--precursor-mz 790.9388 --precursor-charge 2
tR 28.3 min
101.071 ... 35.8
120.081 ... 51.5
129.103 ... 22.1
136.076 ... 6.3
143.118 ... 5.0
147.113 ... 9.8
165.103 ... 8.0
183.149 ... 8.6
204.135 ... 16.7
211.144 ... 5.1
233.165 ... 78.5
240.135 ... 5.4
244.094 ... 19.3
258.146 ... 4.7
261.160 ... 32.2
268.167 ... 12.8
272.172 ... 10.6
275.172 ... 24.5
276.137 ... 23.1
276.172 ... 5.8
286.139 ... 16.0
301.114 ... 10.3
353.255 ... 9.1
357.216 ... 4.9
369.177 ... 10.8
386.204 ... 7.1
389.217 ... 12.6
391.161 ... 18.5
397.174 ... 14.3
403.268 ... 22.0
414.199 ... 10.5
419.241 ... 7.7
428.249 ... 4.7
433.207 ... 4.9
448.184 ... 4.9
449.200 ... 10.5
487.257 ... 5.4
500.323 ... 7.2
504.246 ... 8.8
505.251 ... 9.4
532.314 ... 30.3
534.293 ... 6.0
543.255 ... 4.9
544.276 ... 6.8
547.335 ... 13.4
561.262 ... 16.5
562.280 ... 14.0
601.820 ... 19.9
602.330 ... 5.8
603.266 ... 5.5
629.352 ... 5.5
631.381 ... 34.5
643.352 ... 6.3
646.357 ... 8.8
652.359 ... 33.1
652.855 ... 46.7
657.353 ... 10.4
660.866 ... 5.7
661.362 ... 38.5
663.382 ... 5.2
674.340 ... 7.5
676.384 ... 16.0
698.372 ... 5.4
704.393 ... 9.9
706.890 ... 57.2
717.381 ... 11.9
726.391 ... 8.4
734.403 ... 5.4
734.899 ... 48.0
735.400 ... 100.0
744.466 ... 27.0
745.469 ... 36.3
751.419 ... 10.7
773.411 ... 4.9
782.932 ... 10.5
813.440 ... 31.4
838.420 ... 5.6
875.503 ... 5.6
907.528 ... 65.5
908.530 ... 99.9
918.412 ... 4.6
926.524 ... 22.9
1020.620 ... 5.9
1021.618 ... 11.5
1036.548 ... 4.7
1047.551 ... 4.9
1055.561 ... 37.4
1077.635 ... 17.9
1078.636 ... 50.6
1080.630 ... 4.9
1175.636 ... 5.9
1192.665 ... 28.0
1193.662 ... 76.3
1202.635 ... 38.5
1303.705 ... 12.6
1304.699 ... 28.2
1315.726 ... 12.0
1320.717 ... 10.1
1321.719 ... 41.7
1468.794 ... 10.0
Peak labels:
147.113,y1
204.135,y2
275.172,y3
403.268,y4
532.314,y5
631.381,y6
744.466,y7
907.528,y8
1020.620,y9
1077.635,y10
1192.665,y11
1320.717,y12
660.866,y12++
734.403,y13++
261.160,b2
389.217,b3
504.246,b4
561.262,b5
129.103,y1-H2O
258.146,y3-NH3
1175.636,y11-NH3
1303.705,y12-NH3
652.359,y12-NH3++
543.255,b5-H2O
233.165,a2
286.139,int. DGI
301.114,int. QDG
357.216,int. VEK
386.204,int. EKAG
391.161,int. FQD
414.199,int. QDGI
428.249,int. VEKA
448.184,int. FQDG
101.071,imm Q
120.081,imm F
136.076,imm Y
Proposed peptides:
1) IFQDGIYIVEKAGK [99%]
Mods: none | Precursor mass error: +1.3 ppm | Protein match: Large ribosomal subunit protein uL6 (rpl6, Q6LXD7)

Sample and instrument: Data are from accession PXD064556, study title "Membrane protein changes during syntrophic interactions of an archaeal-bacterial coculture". Organisms in this study: Nitratidesulfovibrio vulgaris str. Hildenborough and Methanococcus maripaludis S2. Conditions of this sample: treatment: monoculture; material: whole cells; medium: CCMA medium, anaerobic, 37 °C; time: stationary phase. Digest: trypsin. Fragmentation: HCD; instrument: Orbitrap Exploris 480.